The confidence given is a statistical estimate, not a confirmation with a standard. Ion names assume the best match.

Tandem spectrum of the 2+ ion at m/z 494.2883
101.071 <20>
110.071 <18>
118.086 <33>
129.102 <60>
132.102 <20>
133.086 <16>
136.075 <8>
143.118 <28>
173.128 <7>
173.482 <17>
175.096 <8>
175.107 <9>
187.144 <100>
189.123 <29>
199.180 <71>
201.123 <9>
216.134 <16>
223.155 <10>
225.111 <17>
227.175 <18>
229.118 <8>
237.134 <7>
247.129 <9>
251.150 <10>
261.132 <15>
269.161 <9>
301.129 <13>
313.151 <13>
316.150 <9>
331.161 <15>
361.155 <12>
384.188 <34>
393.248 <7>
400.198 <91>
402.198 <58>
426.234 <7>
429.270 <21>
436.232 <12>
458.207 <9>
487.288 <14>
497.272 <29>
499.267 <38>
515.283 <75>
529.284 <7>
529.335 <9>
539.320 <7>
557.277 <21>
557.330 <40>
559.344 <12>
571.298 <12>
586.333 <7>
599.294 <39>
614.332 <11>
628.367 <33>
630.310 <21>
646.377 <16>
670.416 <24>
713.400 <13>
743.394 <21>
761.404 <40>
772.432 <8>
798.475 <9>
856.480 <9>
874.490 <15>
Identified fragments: 199.180 [a2], 402.198 [internal DSKA], 557.330 [b5], 761.404 [y7], 628.367 [b6], 743.394 [y7-H2O], 132.102 [y1], 227.175 [b2], 646.377 [y6], 874.490 [y8], 331.161 [internal DSK], 313.151 [internal DSK-H2O], 559.344 [y5], 247.129 [y2], 316.150 [internal LDS], 529.335 [a5], 856.480 [b8], 229.118 [y2-H2O], 539.320 [b5-H2O]
Suggested sequence: ILDSKAIDL
Estimated probability: 99%
Other candidates: -
PTMs: none; Theoretical neutral mass: 986.5648 Da; Share of listed intensity explained: 30%; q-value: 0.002; Species: Homo sapiens; Stretches of unproven order: none

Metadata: The sample was obtained from Homo sapiens. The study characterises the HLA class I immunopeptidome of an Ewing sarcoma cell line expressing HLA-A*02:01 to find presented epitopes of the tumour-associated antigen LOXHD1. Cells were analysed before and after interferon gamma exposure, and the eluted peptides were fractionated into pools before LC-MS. The sample: run type: fraction series; strain: SK-N-MC expressing HLA-A*02:01; material: cells; health: Ewing sarcoma; treatment: untreated; extract: HLA class I peptides (bb7.2 immunoprecipitation); fraction: 10. The analysis was done without digesting the sample with a protease. Acquisition instrument: Orbitrap Fusion.